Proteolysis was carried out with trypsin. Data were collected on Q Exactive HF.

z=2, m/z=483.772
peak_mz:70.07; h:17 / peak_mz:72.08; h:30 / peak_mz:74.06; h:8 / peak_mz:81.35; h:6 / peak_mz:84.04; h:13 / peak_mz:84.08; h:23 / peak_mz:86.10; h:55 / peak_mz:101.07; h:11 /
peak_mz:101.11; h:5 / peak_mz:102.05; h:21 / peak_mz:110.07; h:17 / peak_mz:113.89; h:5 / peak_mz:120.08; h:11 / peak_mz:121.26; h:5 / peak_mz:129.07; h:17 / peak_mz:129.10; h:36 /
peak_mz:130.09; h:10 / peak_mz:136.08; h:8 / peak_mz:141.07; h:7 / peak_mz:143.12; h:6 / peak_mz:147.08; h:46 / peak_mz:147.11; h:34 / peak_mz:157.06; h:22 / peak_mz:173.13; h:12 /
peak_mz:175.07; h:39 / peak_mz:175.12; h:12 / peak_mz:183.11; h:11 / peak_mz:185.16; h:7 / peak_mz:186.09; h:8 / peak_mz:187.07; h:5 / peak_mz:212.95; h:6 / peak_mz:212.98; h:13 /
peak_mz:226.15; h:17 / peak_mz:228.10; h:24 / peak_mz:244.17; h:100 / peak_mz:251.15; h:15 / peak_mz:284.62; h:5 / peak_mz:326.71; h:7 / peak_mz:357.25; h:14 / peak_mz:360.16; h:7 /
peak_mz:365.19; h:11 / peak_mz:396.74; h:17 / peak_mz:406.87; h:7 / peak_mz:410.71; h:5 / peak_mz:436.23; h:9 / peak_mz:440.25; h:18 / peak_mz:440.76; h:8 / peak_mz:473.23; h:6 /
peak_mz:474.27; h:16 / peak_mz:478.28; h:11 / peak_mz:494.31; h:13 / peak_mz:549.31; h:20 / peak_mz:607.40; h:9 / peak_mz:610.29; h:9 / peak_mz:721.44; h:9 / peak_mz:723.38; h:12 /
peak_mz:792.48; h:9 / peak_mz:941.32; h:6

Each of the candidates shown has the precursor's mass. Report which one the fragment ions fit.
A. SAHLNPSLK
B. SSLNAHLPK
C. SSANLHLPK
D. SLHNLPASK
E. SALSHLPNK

C

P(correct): 0.99
Ions assigned: 147.11 = y1; 244.17 = y2; 357.25 = y3; 494.31 = y4; 607.40 = y5; 721.44 = y6; 792.48 = y7; 396.74 = y7++; 440.25 = y8++; 175.07 = b2; 360.16 = b4; 473.23 = b5; 610.29 = b6; 723.38 = b7; 129.10 = y1-H2O; 130.09 = y1-NH3; 226.15 = y2-H2O; 157.06 = b2-H2O; 228.10 = b3-H2O; 147.08 = a2; 186.09 = internal AN; 251.15 = internal LH; 365.19 = internal NLH; 436.23 = internal ANLH; 478.28 = internal NLHL; 70.07 = immonium P; 84.08 = immonium K-NH3; 86.10 = immonium L/I; 101.11 = immonium K; 110.07 = immonium H